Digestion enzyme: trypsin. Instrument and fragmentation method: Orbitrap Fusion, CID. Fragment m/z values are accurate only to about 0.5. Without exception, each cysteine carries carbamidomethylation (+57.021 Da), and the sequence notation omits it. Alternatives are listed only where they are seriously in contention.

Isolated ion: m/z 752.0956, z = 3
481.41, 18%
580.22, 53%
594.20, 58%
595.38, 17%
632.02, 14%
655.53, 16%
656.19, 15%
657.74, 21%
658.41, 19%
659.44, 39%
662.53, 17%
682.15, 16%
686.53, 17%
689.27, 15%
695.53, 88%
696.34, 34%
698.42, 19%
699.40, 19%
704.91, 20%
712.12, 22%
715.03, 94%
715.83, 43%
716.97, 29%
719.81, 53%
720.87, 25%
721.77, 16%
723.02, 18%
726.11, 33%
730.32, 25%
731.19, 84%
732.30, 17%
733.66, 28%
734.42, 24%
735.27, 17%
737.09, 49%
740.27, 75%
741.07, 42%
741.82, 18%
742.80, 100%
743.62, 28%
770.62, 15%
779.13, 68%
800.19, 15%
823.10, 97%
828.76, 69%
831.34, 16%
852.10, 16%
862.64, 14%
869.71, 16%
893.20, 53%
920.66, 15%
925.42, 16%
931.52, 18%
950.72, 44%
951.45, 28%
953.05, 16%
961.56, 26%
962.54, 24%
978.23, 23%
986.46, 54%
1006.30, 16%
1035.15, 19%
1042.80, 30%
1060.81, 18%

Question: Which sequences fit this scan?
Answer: GILADEVKPGDVVVIRYEGPK
Confidence in the match: high, 99%

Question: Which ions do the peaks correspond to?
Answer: 580.22 -> y10²⁺ | 695.53 -> y19³⁺ | 698.42 -> b7 | 715.03 -> y13²⁺ | 779.13 -> y14²⁺ | 828.76 -> y15²⁺ | 862.64 -> y7 | 893.20 -> y16²⁺ | 950.72 -> y17²⁺ | 961.56 -> y8 | 986.46 -> y18²⁺ | 1006.30 -> b19²⁺ | 1042.80 -> y19²⁺ | 1060.81 -> y9

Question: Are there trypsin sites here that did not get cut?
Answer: 1: after R16.

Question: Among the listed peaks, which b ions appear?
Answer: b7 and b19.

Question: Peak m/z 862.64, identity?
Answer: Peak at m/z 862.64, assigned y7: the last 7 residues (IRYEGPK), charge 1+.

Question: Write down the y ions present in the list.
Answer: y7, y8, y9, y10, y13, y14, y15, y16, y17, y18 and y19.